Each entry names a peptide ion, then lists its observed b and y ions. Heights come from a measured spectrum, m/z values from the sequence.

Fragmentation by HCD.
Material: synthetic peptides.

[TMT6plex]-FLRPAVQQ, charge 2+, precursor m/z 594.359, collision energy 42
147.076,75.00 y1 / 275.135,33.33 y2 / 374.203,11.11 y3 / 377.239,100.00 b1 /
407.760,52.78 b5^2+ / 457.295,33.33 b6^2+ / 490.323,69.43 b2 / 521.324,80.57 b7^2+ /
542.293,69.43 y5 / 646.424,13.89 b3 / 698.394,25.00 y6 / 811.478,47.22 y7 /
814.514,16.66 b5 / 913.582,30.57 b6

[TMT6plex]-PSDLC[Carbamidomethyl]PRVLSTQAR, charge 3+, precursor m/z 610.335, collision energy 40
175.119,74.02 y1 / 238.135,2.00 y4^2+ / 246.156,6.00 y2 / 374.215,3.00 y3 /
414.255,5.00 b2 / 475.262,6.00 y4 / 514.304,15.00 y9^2+ / 528.279,14.00 b7^2+ /
529.282,100.00 b3 / 562.294,23.00 y5 / 577.813,5.00 b8^2+ / 594.319,4.00 y10^2+ /
634.355,8.00 b9^2+ / 642.366,34.01 b4 / 650.861,81.98 y11^2+ / 675.378,29.00 y6 /
677.871,8.00 b10^2+ / 708.375,4.00 y12^2+ / 728.395,11.00 b11^2+ / 751.891,6.00 y13^2+ /
774.447,32.01 y7 / 792.424,13.00 b12^2+ / 802.397,25.00 b5 / 827.943,23.00 b13^2+ /
1027.601,3.00 y9 / 1455.783,2.00 b11

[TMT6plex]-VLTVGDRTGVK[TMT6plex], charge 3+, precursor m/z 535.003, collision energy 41
329.239,66.02 b1 / 376.276,100.00 y1 / 395.261,68.99 y5^2+ / 442.323,41.99 b2 /
452.774,6.00 y6^2+ / 475.344,23.00 y2 / 481.285,12.00 y7^2+ / 485.798,13.00 b7^2+ /
532.366,56.01 y3 / 543.370,62.01 b3 / 581.343,18.01 y9^2+ / 614.367,6.00 b10^2+ /
633.413,54.00 y4 / 637.885,38.99 y10^2+ / 642.439,21.00 b4 / 699.460,15.00 b5 /
814.487,32.01 b6 / 1060.631,6.00 y8 / 1161.679,4.00 y9

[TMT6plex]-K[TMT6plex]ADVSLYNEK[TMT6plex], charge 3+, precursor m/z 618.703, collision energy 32
294.218,2.00 b1^2+ / 329.736,1.00 b2^2+ / 376.276,13.00 y1 / 387.250,75.00 b3^2+ /
436.784,12.00 b4^2+ / 480.300,35.01 b5^2+ / 505.318,11.00 y2 / 536.842,32.01 b6^2+ /
618.374,93.02 b7^2+ / 619.361,100.00 y3 / 675.395,8.00 b8^2+ / 739.916,9.00 b9^2+ /
773.492,5.00 b3 / 782.425,23.00 y4 / 872.561,3.00 b4 / 895.509,6.00 y5 /
959.593,5.00 b5 / 982.541,8.00 y6 / 1072.677,4.00 b6 / 1081.609,16.00 y7 /
1196.636,1.00 y8 / 1235.740,2.00 b7 / 1267.673,1.00 y9 / 1349.783,1.00 b8

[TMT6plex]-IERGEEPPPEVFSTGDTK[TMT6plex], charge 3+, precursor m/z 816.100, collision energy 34
376.276,21.00 y1 / 472.256,45.00 b6^2+ / 477.323,52.00 y2 / 520.782,52.00 b7^2+ /
569.309,45.00 b8^2+ / 592.350,6.00 y3 / 617.835,7.00 b9^2+ / 649.372,38.99 y4 /
682.356,100.00 b10^2+ / 703.872,18.99 y11^2+ / 731.891,45.00 b11^2+ / 750.419,29.00 y5 /
752.398,9.00 y12^2+ / 805.425,36.01 b12^2+ / 837.452,50.00 y6 / 848.941,6.00 b13^2+ /
943.505,36.01 b6 / 984.520,40.99 y7 / 985.489,24.00 b16^2+ / 1309.684,9.00 y10 /
1363.706,7.00 b10 / 1503.789,7.00 y12

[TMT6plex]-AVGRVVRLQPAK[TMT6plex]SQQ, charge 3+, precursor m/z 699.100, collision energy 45
147.076,25.85 y1 / 301.207,100.00 b1 / 307.203,12.36 b4^2+ / 400.276,47.19 b2 /
406.271,5.62 b6^2+ / 457.297,29.22 b3 / 484.322,15.73 b7^2+ / 540.864,15.73 b8^2+ /
613.398,21.35 b4 / 653.419,6.74 b10^2+ / 688.938,8.99 b11^2+ / 719.425,14.61 y4 /
790.462,12.36 y5 / 811.535,16.86 b6 / 887.515,42.70 y6 / 898.047,8.99 y14^2+ /
1376.869,14.61 b11

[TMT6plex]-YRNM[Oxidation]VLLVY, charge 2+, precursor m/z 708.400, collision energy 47
182.081,100.00 y1 / 281.150,25.00 y2 / 393.234,65.62 b1 / 405.710,96.88 b4^2+ /
455.244,50.00 b5^2+ / 507.318,84.38 y4 / 511.786,28.12 b6^2+ / 549.335,71.88 b2 /
663.378,65.62 b3 / 810.413,18.75 b4 / 909.481,12.50 b5